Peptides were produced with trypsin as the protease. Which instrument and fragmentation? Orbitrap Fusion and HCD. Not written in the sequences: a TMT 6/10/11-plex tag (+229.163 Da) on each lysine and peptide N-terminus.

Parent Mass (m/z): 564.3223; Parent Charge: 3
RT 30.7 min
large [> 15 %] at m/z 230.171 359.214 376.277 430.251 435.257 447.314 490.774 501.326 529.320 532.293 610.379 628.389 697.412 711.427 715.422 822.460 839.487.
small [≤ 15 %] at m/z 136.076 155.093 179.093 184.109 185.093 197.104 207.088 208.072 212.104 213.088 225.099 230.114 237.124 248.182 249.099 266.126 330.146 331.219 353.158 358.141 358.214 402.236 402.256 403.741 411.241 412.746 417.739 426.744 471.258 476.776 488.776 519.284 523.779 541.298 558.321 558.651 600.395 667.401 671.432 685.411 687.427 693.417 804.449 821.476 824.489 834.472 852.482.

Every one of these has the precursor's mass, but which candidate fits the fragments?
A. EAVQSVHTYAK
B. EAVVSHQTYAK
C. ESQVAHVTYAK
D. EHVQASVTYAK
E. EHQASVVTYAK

B, which is EAVVSHQTYAK. Ion types: b and y; matched: 9 for A, 16 for B, 7 for C, 7 for D and 7 for E.

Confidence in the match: 0.99
Fragment matches:
376.28,y1
447.31,y2
610.38,y3
711.43,y4
839.49,y5
488.78,y6(2+)
532.29,y7(2+)
359.21,b1
430.25,b2
529.32,b3
628.39,b4
715.42,b5
852.48,b6
426.74,b6(2+)
490.77,b7(2+)
541.30,b8(2+)
693.42,y4-18
821.48,y5-18
822.46,y5-17
411.24,y5-18(2+)
523.78,y7-17(2+)
697.41,b5-18
834.47,b6-18
417.74,b6-18(2+)
331.22,a1
402.26,a2
501.33,a3
600.40,a4
687.43,a5
824.49,a6
558.32,prec-18(3+)
558.65,prec-17(3+)
197.10,internal-SH-28
207.09,internal-SH-18
212.10,internal-QT-18
225.10,internal-SH
230.11,internal-QT
266.13,internal-HQ
353.16,internal-SHQ
136.08,Y immonium
230.17,whole tag